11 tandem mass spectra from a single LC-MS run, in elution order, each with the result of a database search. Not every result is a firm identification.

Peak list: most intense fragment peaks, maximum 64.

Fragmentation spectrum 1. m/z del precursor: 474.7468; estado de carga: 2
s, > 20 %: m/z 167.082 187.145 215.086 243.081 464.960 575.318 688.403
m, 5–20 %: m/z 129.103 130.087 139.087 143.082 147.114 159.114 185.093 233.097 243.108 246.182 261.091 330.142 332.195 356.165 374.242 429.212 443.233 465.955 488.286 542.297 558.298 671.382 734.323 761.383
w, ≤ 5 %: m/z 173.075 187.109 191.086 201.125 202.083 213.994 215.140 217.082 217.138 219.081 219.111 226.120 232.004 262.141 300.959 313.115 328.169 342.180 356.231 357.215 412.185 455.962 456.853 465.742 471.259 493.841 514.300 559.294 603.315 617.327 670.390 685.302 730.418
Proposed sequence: [Acetyl]-SMISNQVK
How sure: 0.99
Precursor mass error: +4.7 ppm | Residues the ladder does not order: S1-M2
Fragment annotation:
  129.103 y1-H2O
  130.087 y1-NH3
  147.114 y1
  201.125 int. IS
  202.083 int. SN
  233.097 a2
  243.081 b2-H2O
  243.108 int. NQ
  246.182 y2
  261.091 b2
  330.142 int. SNQ
  342.180 int. NQV
  356.165 b3-H2O
  356.231 y3-H2O
  357.215 y3-NH3
  374.242 y3
  429.212 int. SNQV
  465.742 prec-H2O^2+
  471.259 y4-NH3
  488.286 y4
  575.318 y5
  670.390 y6-H2O
  671.382 y6-NH3
  685.302 b6-H2O
  688.403 y6

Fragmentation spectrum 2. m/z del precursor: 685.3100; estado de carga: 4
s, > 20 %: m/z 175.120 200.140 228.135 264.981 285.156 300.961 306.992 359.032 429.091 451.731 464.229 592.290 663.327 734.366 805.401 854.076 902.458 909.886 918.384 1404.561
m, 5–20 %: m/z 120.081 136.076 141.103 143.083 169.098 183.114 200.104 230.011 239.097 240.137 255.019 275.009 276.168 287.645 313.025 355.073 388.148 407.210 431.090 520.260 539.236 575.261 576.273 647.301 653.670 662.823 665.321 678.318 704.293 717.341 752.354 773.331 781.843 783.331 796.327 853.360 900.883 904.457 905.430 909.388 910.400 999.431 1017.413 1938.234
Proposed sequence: NLGFGGGSEENKEEGGASDPAAAQGMTR with an M+1 precursor
How sure: 0.85
Residues the ladder does not order: N1-L2, F4-G16, A17-D19
Fragment annotation:
  120.081 imm(F)
  141.103 int. PA-CO
  143.083 int. AA
  169.098 int. PA
  175.120 y1
  200.104 int. AQ
  200.140 a2
  228.135 b2
  240.137 int. PAA
  276.168 y2
  285.156 b3
  287.645 y5-H2O^2+
  407.210 y3
  451.731 y9^2+
  464.229 y4
  575.261 y5-NH3
  592.290 y5
  663.327 y6
  717.341 y7-NH3
  734.366 y7
  773.331 b16-NH3^2+
  781.843 b16^2+
  805.401 y8
  902.458 y9
  909.388 b19-H2O^2+
  909.886 b19-NH3^2+
  918.384 b19^2+

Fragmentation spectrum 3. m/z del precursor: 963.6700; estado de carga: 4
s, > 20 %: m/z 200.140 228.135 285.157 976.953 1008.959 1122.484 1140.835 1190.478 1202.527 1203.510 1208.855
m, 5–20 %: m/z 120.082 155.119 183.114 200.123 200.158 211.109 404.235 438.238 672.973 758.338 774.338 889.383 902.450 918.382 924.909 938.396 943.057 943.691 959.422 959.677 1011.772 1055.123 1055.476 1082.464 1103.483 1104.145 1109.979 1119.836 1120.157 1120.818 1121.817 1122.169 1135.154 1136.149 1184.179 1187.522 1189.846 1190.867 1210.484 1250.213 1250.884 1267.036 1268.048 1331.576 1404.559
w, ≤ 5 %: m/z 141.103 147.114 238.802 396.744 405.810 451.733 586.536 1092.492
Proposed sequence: NLGFGGGSEENKEEGGASDPAAAQGM[Oxidation]TREEYEEYQK
How sure: 0.90
Precursor mass error: +0.2 ppm | Residues the ladder does not order: N1-L2, G6-E9, E10-K12, G15-A17, S18-D19, P20-A21, A23-E33, Y34-Q35
Fragment annotation:
  120.082 imm(F)
  147.114 y1
  200.140 a2
  211.109 b2-NH3
  228.135 b2
  285.157 b3
  438.238 y3
  672.973 y17^3+
  889.383 y14^2+
  918.382 b19^2+
  924.909 y15^2+
  959.422 prec-NH3^4+
  959.677 prec-NH3^4+ isotope
  976.953 y17-CH4SO^2+
  1008.959 y17^2+
  1011.772 y27^3+
  1109.979 y19^2+
  1121.817 y31^3+
  1140.835 y32^3+
  1189.846 y33^3+
  1202.527 y22^2+
  1208.855 y34^3+
  1267.036 y23^2+
  1331.576 y24^2+

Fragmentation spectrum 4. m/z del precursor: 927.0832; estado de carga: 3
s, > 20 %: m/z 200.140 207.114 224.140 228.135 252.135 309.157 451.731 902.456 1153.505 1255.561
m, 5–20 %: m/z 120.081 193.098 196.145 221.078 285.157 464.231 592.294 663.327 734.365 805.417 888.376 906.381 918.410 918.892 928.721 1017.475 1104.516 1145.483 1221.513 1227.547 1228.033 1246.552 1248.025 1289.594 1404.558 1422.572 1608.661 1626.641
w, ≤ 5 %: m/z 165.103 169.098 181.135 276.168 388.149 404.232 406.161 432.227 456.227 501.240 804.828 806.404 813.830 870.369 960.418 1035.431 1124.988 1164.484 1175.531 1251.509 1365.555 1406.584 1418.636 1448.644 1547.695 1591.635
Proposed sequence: [Acetyl]-NLGFGGGSEENKEEGGASDPAAAQGMTR
How sure: 0.99
Precursor mass error: +4.6 ppm | Residues the ladder does not order: N1-L2, G3-F4, G6-K12, G15-A17, P20-A21, G25-M26, T27-R28
Fragment annotation:
  120.081 imm(F)
  169.098 int. PA
  252.135 b2-H2O
  276.168 y2
  309.157 b3-H2O
  451.731 y9^2+
  456.227 b4-H2O
  464.231 y4
  592.294 y5
  663.327 y6
  734.365 y7
  902.456 y9
  1017.475 y10
  1104.516 y11
  1124.988 y23^2+
  1153.505 y24^2+
  1246.552 y26-H2O^2+
  1255.561 y26^2+
  1289.594 y14
  1418.636 y15
  1547.695 y16

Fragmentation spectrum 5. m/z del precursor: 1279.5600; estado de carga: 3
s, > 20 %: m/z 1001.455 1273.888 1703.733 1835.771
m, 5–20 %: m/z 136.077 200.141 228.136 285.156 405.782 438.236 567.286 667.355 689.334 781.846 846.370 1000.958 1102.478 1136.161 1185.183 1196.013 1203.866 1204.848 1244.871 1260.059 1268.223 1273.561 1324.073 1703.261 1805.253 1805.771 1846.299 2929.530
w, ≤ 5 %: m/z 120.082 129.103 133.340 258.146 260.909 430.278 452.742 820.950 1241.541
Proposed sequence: NLGFGGGSEENKEEGGASDPAAAQ[Deamidated]GMTREEYEEYQK
How sure: 0.90
Precursor mass error: +5.0 ppm | Residues the ladder does not order: G5-K12, E13-G16, S18-D19, P20-A23, Q24-T27, R28-E32, Y34-K36
Fragment annotation:
  120.082 imm(F)
  129.103 y1-H2O
  136.077 imm(Y)
  200.141 a2
  228.136 b2
  258.146 y2-NH3
  285.156 b3
  438.236 y3
  567.286 y4
  781.846 b16^2+
  846.370 y13^2+
  1001.455 y17^2+
  1102.478 y19^2+
  1241.541 y35^3+
  1273.561 y9
  1273.888 prec-NH3^3+
  1324.073 y24^2+
  1703.261 y32^2+
  1703.733 b18-NH3
  1805.253 y34^2+
  1835.771 b19

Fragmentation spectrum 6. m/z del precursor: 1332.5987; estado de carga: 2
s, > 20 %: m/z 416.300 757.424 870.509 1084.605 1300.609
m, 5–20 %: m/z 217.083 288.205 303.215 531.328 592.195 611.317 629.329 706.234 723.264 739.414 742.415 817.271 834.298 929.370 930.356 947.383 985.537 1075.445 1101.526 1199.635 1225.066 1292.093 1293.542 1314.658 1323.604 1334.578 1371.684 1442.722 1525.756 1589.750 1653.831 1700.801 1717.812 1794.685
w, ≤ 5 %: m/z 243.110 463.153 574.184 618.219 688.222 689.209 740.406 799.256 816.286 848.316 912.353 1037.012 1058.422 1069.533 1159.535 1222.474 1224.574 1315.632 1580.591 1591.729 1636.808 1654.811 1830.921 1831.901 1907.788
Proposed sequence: SEMDENQIQM[Oxidation]AGDDVDLPEDLRK
How sure: 0.99
Precursor mass error: +5.2 ppm | Residues the ladder does not order: S1-E2, M3-D4, P18-E19, R22-K23
Fragment annotation:
  217.083 b2
  243.110 int. NQ
  303.215 y2
  416.300 y3
  463.153 b4
  531.328 y4
  574.184 b5-H2O
  592.195 b5
  611.317 int. PEDLR
  688.222 b6-H2O
  689.209 b6-NH3
  706.234 b6
  739.414 y6-H2O
  757.424 y6
  816.286 b7-H2O
  817.271 b7-NH3
  834.298 b7
  870.509 y7
  929.370 b8-H2O
  930.356 b8-NH3
  947.383 b8
  985.537 y8
  1037.012 y18^2+
  1058.422 b9-NH3
  1069.533 y19-CH4SO^2+
  1075.445 b9
  1084.605 y9
  1101.526 y19^2+
  1199.635 y10
  1222.474 b10
  1314.658 y11
  1323.604 prec-H2O^2+
  1371.684 y12
  1442.722 y13
  1525.756 y14-CH4SO
  1580.591 b14
  1589.750 y14
  1700.801 y15-NH3
  1717.812 y15
  1794.685 b16
  1907.788 b17

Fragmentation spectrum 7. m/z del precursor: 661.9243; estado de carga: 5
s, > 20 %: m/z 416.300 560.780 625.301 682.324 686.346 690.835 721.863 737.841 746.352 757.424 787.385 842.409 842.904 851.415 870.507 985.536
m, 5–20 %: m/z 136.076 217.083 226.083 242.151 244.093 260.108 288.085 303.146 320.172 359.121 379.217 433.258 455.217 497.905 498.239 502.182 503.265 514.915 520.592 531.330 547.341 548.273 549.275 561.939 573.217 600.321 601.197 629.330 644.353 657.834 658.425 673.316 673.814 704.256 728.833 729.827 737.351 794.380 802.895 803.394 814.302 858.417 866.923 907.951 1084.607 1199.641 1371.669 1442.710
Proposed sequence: YRLPKSEMDENQIQMAGDDVDLPEDLRK
How sure: 0.99
Precursor mass error: +4.4 ppm | Residues the ladder does not order: Y1-R2, P4-M8, P23-E24, L26-K28
Fragment annotation:
  136.076 imm(Y)
  217.083 int. SE
  226.083 int. EN-H2O
  242.151 int. QI
  244.093 int. EN
  260.108 int. QM
  288.085 int. GDD
  303.146 b2-NH3
  320.172 b2
  359.121 int. DEN
  379.217 y6^2+
  416.300 y3
  433.258 b3
  455.217 b11^3+
  497.905 b12^3+
  498.239 b12^3+ isotope
  503.265 b8^2+
  531.330 y4
  560.780 b9^2+
  600.321 y10^2+
  625.301 b10^2+
  657.834 y11^2+
  673.316 b11-H2O^2+
  673.814 b11-NH3^2+
  682.324 b11^2+
  686.346 y12^2+
  721.863 y13^2+
  737.351 b12-H2O^2+
  737.841 b12-NH3^2+
  746.352 b12^2+
  757.424 y6
  787.385 y14^2+
  794.380 b13-NH3^2+
  802.895 b13^2+
  803.394 b13^2+ isotope
  842.409 y15-H2O^2+
  842.904 y15-NH3^2+
  851.415 y15^2+
  858.417 b14-NH3^2+
  866.923 b14^2+
  870.507 y7
  907.951 y16^2+
  985.536 y8
  1084.607 y9
  1199.641 y10
  1442.710 y13

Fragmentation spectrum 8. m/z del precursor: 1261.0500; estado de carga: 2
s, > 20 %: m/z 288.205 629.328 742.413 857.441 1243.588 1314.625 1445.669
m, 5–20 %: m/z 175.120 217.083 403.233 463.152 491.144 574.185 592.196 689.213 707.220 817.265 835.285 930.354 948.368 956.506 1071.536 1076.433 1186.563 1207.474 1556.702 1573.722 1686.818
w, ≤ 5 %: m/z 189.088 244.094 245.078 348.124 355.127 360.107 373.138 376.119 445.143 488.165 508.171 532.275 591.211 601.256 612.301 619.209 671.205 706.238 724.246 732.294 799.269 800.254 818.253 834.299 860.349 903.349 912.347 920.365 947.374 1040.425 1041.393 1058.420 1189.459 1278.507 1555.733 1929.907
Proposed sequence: SEMDEN[Deamidated]QIQMAGDDVDLPEDLR
How sure: 0.60
Other candidates: SEMDENQ[Deamidated]IQMAGDDVDLPEDLR (prob. 0.35)
Fragment annotation for the leading candidate:
  175.120 y1
  189.088 a2
  217.083 b2
  244.094 int. N[Deamidated]Q
  245.078 int. DE
  288.205 y2
  348.124 b3
  355.127 int. EN[Deamidated]Q-H2O
  360.107 int. DEN[Deamidated]
  373.138 int. EN[Deamidated]Q
  376.119 int. EMD
  403.233 y3
  445.143 b4-H2O
  463.152 b4
  488.165 int. DEN[Deamidated]Q
  491.144 int. MDEN[Deamidated]
  532.275 y4
  574.185 b5-H2O
  592.196 b5
  612.301 y5-NH3
  629.328 y5
  689.213 b6-H2O
  707.220 b6
  742.413 y6
  817.265 b7-H2O
  818.253 b7-NH3
  835.285 b7
  857.441 y7
  930.354 b8-H2O
  948.368 b8
  956.506 y8
  1058.420 b9-H2O
  1071.536 y9
  1076.433 b9
  1186.563 y10
  1189.459 b10-H2O
  1207.474 b10
  1243.588 y11
  1278.507 b11
  1314.625 y12
  1445.669 y13
  1556.702 y14-NH3
  1573.722 y14
  1686.818 y15
  1929.907 y17

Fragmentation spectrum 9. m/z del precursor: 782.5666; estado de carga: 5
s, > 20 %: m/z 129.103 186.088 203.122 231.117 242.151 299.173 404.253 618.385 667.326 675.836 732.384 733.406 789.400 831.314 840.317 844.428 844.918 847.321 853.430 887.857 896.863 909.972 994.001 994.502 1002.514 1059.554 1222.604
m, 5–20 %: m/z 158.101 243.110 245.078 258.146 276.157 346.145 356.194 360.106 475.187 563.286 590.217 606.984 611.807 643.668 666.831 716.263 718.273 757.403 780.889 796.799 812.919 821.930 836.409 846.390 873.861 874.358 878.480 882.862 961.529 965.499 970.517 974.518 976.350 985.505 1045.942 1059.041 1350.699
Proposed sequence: MVDEDQEEEEDKDSILGQIQNLQNM[Oxidation]DLDTIKEK
How sure: 0.99
Precursor mass error: +3.6 ppm | Residues the ladder does not order: M1-V2, E8-D13, G17-Q18, N24-M25, D26-L27, T29-I30, E32-K33
Fragment annotation:
  129.103 y1-H2O
  186.088 int. GQ
  203.122 a2
  231.117 b2
  242.151 int. QI
  243.110 int. QN
  245.078 int. DE
  258.146 y2-H2O
  276.157 y2
  299.173 int. LGQ
  346.145 b3
  356.194 int. IQN
  360.106 int. DED
  404.253 y3
  475.187 b4
  590.217 b5
  606.984 y15^3+
  611.807 y10^2+
  618.385 y5
  666.831 y11-H2O^2+
  667.326 y11-NH3^2+
  675.836 y11^2+
  718.273 b6
  732.384 y12^2+
  733.406 y6
  757.403 y13-CH4SO^2+
  780.889 y13-NH3^2+
  789.400 y13^2+
  796.799 b13^2+
  831.314 b14-H2O^2+
  840.317 b14^2+
  844.428 y14-H2O^2+
  844.918 y14-NH3^2+
  847.321 b7
  853.430 y14^2+
  887.857 b15-H2O^2+
  896.863 b15^2+
  909.972 y15^2+
  961.529 y8
  970.517 y17-CH4SO^2+
  994.001 y17-NH3^2+
  994.502 y17-NH3^2+ isotope
  1002.514 y17^2+
  1045.942 b18^2+
  1222.604 y10

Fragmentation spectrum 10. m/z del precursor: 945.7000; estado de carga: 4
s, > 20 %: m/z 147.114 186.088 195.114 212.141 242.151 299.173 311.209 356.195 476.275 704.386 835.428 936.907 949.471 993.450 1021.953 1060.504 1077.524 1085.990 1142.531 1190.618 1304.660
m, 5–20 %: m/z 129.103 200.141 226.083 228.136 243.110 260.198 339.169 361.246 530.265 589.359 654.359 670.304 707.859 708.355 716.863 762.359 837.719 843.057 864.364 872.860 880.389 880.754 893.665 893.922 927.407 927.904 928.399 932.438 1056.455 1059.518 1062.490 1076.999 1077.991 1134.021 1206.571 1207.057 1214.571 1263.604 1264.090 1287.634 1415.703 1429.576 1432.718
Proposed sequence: KM[Oxidation]VDEDQEEEEDKDSILGQIQNLQNMDLDTIK
How sure: 0.90
Precursor mass error: +8.1 ppm | Residues the ladder does not order: K1-I20
Fragment annotation:
  129.103 y1-H2O
  147.114 y1
  186.088 int. GQ
  200.141 int. NL-CO
  212.141 b2-CH4SO
  228.136 int. NL
  242.151 int. QI
  243.110 int. QN
  260.198 y2
  299.173 int. LGQ
  311.209 b3-CH4SO
  356.195 int. IQN
  361.246 y3
  476.275 y4
  530.265 y9-H2O^2+
  589.359 y5
  670.304 b6-CH4SO
  704.386 y6
  707.859 y12-H2O^2+
  708.355 y12-NH3^2+
  716.863 y12^2+
  835.428 y7
  927.407 b8-CH4SO
  932.438 y8-NH3
  949.471 y8
  1056.455 b9-CH4SO
  1059.518 y9-H2O
  1060.504 y9-NH3
  1077.524 y9
  1190.618 y10
  1287.634 y11-NH3
  1304.660 y11
  1415.703 y12-NH3
  1429.576 b12-CH4SO
  1432.718 y12

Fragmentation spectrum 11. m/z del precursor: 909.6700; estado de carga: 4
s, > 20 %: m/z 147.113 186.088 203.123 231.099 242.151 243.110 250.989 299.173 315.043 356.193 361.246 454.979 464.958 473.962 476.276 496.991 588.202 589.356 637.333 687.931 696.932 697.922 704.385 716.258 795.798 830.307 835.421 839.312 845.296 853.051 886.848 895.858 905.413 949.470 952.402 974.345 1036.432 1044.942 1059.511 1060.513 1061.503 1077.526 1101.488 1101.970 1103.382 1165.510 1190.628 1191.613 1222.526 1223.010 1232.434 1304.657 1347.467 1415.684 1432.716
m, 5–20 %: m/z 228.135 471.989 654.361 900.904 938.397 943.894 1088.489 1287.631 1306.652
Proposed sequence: MVDEDQEEEEDKDSILGQIQNLQNMDLDTIK
How sure: 0.90
Precursor mass error: +0.2 ppm | Residues the ladder does not order: M1-I19, N21-L22, T29-I30
Fragment annotation:
  147.113 y1
  203.123 a2
  299.173 int. LGQ
  356.193 int. IQN
  361.246 y3
  476.276 y4
  589.356 y5
  704.385 y6
  835.421 y7
  905.413 prec-NH3^4+
  949.470 y8
  1059.511 y9-H2O
  1077.526 y9
  1287.631 y11-NH3
  1304.657 y11
  1415.684 y12-NH3
  1432.716 y12

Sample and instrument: Source species: Homo sapiens. Proteins were cut into peptides with trypsin. Ions fragmented via HCD.